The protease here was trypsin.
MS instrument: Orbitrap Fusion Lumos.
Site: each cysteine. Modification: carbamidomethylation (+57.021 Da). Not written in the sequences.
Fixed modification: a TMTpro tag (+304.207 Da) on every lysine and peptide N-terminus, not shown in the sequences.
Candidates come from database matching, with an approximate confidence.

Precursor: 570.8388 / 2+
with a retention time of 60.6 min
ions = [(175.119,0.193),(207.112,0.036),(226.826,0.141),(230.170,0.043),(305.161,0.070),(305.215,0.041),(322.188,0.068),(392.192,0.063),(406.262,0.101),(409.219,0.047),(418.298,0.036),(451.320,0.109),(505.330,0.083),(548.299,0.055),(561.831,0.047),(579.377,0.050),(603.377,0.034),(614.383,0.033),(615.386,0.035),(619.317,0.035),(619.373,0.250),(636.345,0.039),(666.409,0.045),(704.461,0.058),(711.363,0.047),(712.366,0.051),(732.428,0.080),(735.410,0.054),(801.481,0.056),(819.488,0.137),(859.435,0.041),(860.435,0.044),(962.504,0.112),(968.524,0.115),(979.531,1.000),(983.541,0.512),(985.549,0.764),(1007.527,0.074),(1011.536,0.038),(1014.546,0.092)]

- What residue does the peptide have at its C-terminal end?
  Arginine, i.e. R.

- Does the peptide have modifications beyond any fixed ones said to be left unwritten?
  No modification to report.

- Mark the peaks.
  b(3): 619.373
y(1): 175.119
b(5): 819.488
b(1): 406.262
b(2): 505.330
y(2)-NH3: 305.161
y(2): 322.188
y(3)-NH3: 392.192
b(5)-H2O: 801.481
y(6): 735.410
y(3): 409.219
prec-H2O^2: 561.831
intact tag: 305.215
y(5): 636.345
y(5)-NH3: 619.317

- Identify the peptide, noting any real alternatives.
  {"TVNLSFR": "confident, 99%"}

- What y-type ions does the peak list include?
  y1, y2, y3, y5 and y6.